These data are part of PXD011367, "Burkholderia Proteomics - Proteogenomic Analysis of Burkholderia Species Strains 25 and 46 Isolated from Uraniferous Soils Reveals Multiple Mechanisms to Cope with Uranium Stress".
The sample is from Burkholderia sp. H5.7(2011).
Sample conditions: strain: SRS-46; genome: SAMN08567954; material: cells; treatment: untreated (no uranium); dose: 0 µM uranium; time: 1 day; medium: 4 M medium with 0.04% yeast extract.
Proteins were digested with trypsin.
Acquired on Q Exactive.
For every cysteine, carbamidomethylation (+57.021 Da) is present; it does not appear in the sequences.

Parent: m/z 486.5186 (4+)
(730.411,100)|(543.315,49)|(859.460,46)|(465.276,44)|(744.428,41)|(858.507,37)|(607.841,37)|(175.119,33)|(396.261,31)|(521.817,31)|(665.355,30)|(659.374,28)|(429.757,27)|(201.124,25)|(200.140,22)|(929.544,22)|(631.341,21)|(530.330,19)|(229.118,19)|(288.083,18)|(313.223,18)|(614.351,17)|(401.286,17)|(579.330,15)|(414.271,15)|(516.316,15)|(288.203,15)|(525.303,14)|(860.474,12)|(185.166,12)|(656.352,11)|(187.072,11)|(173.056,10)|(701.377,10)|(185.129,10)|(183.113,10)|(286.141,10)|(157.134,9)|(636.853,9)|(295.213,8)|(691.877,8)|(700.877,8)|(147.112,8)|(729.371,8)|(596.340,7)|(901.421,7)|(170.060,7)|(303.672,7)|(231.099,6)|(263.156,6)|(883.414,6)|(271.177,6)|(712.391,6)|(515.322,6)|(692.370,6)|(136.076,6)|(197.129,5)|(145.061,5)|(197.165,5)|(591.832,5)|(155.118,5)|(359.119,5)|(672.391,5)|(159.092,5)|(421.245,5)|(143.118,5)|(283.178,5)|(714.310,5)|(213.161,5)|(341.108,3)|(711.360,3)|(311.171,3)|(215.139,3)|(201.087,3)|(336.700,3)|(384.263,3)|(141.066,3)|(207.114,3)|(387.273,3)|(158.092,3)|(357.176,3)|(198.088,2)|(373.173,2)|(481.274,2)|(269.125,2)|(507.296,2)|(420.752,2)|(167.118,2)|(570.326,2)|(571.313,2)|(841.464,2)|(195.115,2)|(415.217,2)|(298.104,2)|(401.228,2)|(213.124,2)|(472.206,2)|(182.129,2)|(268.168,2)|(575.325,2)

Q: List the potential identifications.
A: KALTEADGDLAKAEELLR [99%]

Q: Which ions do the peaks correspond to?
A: 175.12 (y1); 288.20 (y2); 401.29 (y3); 530.33 (y4); 659.37 (y5); 730.41 (y6); 858.51 (y7); 429.76 (y7++); 929.54 (y8); 465.28 (y8++); 521.82 (y9++); 579.33 (y10++); 607.84 (y11++); 665.36 (y12++); 700.88 (y13++); 200.14 (b2); 313.22 (b3); 414.27 (b4); 543.32 (b5); 614.35 (b6); 901.42 (b9); 158.09 (y1-NH3); 271.18 (y2-NH3); 384.26 (y3-NH3); 420.75 (y7-H2O++); 421.25 (y7-NH3++); 570.33 (y10-H2O++); 656.35 (y12-H2O++); 182.13 (b2-H2O); 183.11 (b2-NH3); 295.21 (b3-H2O); 396.26 (b4-H2O); 525.30 (b5-H2O); 263.16 (b5-H2O++); 596.34 (b6-H2O); 883.41 (b9-H2O); 515.32 (a5); 145.06 (int(DG-CO)); 157.13 (int(AL-CO)); 173.06 (int(DG)); 185.13 (int(AL)); 187.07 (int(AD)); 197.13 (int(LT-H2O)); 201.09 (int(EA)); 201.12 (int(DL-CO)); 215.14 (int(LT)); 229.12 (int(DL)); 231.10 (int(TE)); 286.14 (int(GDL)); 288.08 (int(DGD)); 357.18 (int(GDLA)); 359.12 (int(ADGD)); 415.22 (int(ALTE)); 701.38 (y13++ iso1)

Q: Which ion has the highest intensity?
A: That's y6 at m/z 730.411, in other words the last 6 residues (AEELLR), charge 1+.

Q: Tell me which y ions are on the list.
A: y1, y2, y3, y4, y5, y6, y7, y8, y9, y10, y11, y12 and y13.

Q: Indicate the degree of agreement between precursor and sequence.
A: Computed m/z 486.5166, giving +4.2 ppm error.

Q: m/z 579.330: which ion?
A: You are looking at y10++ at m/z 579.330, which corresponds to the last 10 residues (DLAKAEELLR), charge 2+.